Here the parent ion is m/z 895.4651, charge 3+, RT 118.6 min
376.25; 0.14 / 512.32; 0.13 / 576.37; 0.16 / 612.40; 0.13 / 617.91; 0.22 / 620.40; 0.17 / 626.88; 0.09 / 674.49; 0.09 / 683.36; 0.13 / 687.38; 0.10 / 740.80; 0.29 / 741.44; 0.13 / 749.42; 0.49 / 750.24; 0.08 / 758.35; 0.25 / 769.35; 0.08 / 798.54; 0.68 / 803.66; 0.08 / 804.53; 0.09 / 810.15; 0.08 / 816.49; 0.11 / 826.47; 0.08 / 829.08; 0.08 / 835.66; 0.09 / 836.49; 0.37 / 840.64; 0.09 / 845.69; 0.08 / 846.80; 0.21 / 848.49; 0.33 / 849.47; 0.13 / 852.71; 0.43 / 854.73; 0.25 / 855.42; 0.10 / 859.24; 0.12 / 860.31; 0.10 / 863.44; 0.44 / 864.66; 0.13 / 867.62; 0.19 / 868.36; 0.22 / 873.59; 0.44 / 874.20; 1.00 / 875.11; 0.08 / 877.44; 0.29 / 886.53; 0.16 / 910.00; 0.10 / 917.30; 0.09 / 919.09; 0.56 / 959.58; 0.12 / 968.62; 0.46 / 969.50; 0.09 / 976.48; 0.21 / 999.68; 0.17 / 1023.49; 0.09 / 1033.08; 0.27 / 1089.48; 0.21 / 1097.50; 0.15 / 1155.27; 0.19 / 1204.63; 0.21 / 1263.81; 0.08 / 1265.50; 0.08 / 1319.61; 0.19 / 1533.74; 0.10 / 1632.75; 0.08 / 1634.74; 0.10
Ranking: {"[+229.1629]-SLQEAHQQTLDDLQVEEDK[+229.1629]": "very high, 99%"}
Modifications: a TMT 6/10/11-plex tag on the N-terminus and a TMT 6/10/11-plex tag on K19
Calculated monoisotopic mass: 2683.3706 Da
Precursor mass error: +1.1 ppm
Intensity explained: 55%
Backbone bonds with an ion: 14 of 18
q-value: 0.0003
From protein: Myosin, heavy polypeptide 13, skeletal muscle (Myh13, B1AR69)
Residues: 1002-1020
Protein's organism: Mus musculus
Neutral mass: 2683.373 Da
What each peak is: 376.25: y1; 620.40: y3; 749.42: y4; 848.49: y5; 976.48: y6; 1089.48: y7; 1204.63: y8; 1319.61: y9; 1533.74: y11; 999.68: y15(2+); 687.38: b4; 758.35: b5; 1023.49: b7; 512.32: b7(2+); 576.37: b8(2+); 626.88: b9(2+); 683.36: b10(2+); 740.80: b11(2+); 798.54: b12(2+); 855.42: b13(2+); 919.09: b14(2+); 968.62: b15(2+); 1033.08: b16(2+); 1097.50: b17(2+); 1155.27: b18(2+); 886.53: y13-18(2+); 877.44: b6-18; 617.91: b9-18(2+); 674.49: b10-18(2+); 910.00: b14-18(2+); 750.24: y4 isotope; 849.47: y5 isotope

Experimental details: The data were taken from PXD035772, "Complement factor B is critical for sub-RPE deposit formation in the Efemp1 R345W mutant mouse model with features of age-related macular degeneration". The sample was obtained from Mus musculus. Whole eyes minus lens; reduction, alkylation, ethanol-chloroform precipitation, trypsin digestion, TMT11 labelling, pooled, high-pH reversed-phase fractionation into 12 fractions, SPS-MS3 on Orbitrap Fusion Lumos. The protease here was trypsin. Which instrument and fragmentation? Orbitrap Fusion Lumos and CID. MS2 resolution: low (0.5 m/z tolerance).